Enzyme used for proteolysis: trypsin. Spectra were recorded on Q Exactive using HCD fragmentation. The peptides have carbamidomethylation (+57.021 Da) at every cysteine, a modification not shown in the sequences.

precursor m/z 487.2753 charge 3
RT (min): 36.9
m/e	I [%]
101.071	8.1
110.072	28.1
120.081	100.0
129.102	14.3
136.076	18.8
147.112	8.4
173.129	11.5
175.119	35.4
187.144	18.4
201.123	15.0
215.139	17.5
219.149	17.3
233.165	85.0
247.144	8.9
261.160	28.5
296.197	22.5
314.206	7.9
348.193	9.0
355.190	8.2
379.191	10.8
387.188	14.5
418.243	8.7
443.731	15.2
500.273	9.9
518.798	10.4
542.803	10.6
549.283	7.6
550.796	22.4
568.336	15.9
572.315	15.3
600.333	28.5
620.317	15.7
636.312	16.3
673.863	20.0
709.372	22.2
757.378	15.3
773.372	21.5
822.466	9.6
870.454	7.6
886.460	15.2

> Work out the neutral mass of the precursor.
Neutral mass: 1458.804 Da; formula: (m/z − 1.00728) × 3.

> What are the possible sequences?
IFVTLLHAM[+15.9949]KDR [high, 98%]

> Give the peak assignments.
110.072 immonium H; 120.081 immonium F; 173.129 internal VT-CO; 175.119 y1; 187.144 internal TL-CO; 201.123 internal VT; 215.139 internal TL; 219.149 internal FV-CO; 233.165 a2; 247.144 internal FV; 261.160 b2; 296.197 internal VTL-H2O; 314.206 internal VTL; 348.193 internal FVT; 355.190 y6-CH4SO++; 387.188 y6++; 418.243 y3; 443.731 y7++; 500.273 y8++; 518.798 y9-CH4SO++; 550.796 y9++; 568.336 y10-CH4SO++; 572.315 y5-CH4SO; 600.333 y10++; 636.312 y5; 673.863 y11++; 709.372 y6-CH4SO; 773.372 y6; 886.460 y7

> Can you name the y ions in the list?
y1, y3, y5, y6, y7, y8, y9, y10 and y11.